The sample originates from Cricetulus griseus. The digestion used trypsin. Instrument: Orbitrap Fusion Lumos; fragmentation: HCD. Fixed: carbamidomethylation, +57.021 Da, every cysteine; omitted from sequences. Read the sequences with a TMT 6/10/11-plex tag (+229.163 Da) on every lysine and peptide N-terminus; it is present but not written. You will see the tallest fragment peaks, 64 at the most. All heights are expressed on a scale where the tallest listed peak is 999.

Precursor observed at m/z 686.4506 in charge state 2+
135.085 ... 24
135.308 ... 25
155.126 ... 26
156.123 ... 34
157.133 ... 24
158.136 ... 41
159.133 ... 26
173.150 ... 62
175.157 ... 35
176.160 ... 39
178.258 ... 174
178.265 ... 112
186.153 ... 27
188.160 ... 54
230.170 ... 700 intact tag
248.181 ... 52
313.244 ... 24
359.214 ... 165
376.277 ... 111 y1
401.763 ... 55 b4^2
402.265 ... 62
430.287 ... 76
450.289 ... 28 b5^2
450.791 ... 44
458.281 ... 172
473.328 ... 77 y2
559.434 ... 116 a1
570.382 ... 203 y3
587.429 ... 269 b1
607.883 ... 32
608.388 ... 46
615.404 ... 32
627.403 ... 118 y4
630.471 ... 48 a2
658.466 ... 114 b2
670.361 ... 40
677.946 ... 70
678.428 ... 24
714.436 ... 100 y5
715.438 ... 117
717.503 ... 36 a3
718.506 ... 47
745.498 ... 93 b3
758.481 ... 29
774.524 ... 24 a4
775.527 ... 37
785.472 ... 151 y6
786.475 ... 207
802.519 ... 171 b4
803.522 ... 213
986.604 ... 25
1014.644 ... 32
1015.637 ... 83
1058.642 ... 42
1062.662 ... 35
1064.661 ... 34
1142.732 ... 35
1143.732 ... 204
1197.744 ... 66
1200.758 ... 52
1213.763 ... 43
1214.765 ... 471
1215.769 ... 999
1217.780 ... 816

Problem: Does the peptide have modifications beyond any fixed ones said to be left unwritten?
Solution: No reportable modification.

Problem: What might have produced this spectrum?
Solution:
  KASGPPK	99%

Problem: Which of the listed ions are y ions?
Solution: y1, y2, y3, y4, y5 and y6.

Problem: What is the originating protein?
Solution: Sodium/potassium-transporting ATPase subunit beta-1 (I79_016160, G3HYL9), residues 189 to 195 (other genes whose proteins hold it: 3).